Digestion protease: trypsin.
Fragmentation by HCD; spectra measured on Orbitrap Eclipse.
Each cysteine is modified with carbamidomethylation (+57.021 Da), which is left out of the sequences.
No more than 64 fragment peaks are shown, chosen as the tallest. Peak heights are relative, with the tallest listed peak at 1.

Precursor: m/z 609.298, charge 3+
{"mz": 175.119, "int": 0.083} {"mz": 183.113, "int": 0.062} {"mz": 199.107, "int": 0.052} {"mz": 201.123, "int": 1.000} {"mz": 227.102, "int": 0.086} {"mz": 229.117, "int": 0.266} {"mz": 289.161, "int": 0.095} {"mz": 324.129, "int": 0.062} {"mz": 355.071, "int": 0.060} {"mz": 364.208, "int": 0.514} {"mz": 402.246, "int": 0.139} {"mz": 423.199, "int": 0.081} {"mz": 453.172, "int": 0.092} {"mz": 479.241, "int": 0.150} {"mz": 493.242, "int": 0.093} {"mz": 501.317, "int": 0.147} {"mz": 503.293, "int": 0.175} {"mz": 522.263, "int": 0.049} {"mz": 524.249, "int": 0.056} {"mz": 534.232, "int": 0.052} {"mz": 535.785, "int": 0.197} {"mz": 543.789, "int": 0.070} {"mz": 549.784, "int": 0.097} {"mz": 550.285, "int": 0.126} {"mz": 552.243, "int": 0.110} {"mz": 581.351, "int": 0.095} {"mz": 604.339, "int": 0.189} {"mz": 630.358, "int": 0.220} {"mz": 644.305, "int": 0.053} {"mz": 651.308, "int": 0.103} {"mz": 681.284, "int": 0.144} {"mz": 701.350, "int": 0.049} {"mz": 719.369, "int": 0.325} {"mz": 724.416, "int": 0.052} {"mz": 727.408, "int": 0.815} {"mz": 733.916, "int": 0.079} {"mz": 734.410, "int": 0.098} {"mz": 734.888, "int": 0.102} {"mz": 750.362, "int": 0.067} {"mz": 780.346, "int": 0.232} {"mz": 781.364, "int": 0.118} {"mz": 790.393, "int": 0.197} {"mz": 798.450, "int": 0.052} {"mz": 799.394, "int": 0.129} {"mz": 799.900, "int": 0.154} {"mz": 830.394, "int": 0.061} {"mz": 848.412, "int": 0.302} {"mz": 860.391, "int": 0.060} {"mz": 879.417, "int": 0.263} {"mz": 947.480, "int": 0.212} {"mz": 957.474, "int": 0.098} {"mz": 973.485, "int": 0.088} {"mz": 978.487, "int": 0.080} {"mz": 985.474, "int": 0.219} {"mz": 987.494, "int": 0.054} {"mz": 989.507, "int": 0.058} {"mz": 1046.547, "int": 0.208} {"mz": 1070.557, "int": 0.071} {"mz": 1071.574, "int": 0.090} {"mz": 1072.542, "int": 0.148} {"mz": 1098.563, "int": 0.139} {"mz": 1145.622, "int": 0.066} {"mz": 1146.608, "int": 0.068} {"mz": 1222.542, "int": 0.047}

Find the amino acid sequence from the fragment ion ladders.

The precursor sits at m/z 609.298 with charge 3+, so the neutral mass is 1824.872 Da.

y fragments, read from the C-terminus, starting with one water and one proton (19.018):
y1 175.119: +156.101 = R
y2 289.161: +114.042 = N
y3 402.246: +113.085 = L/I
y4 503.293: +101.047 = T
y5 604.339: +101.046 = T
y6 719.369: +115.030 = D
y7 848.412: +129.043 = E
y8 947.480: +99.068 = V
y9 1046.547: +99.067 = V
y10 1145.622: +99.075 = V
Mass difference, last y ion to MH+: 680.26 = a gap (residues unknown)

b series, read from the N-terminus, beginning at a proton (1.007):
b2 229.117: +228.110 = possibly D + L/I, or E + V, or M + P
b 681.284: +452.167 = a gap (residues unknown)
b 780.346: +99.062 = V
b 879.417: +99.071 = V
b 978.487: +99.070 = V

Together the steps give <gap 228.110><gap 452.167>VVVEDTTLNR, with each open stretch written as its mass. L stands for leucine or isoleucine, which have the same mass.

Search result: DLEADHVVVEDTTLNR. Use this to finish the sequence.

The gap of 228.110 is DL, calculated 228.111.
The gap of 452.167 is EADH, calculated 452.166.
Total: 1824.885 Da calculated, 1824.872 Da from the precursor.

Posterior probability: 99%
Identified fragments:
- 175.119: y1
- 201.123: a2
- 229.117: b2
- 289.161: y2
- 324.129: internal ADH
- 402.246: y3
- 423.199: internal ADHV
- 453.172: internal EADH
- 503.293: y4
- 604.339: y5
- 681.284: b6
- 701.350: y6-H2O
- 719.369: y6
- 780.346: b7
- 790.393: y14-H2O++
- 799.394: y14++
- 799.900: y14++ 13C
- 830.394: y7-H2O
- 848.412: y7
- 879.417: b8
- 947.480: y8
- 978.487: b9
- 1046.547: y9
- 1145.622: y10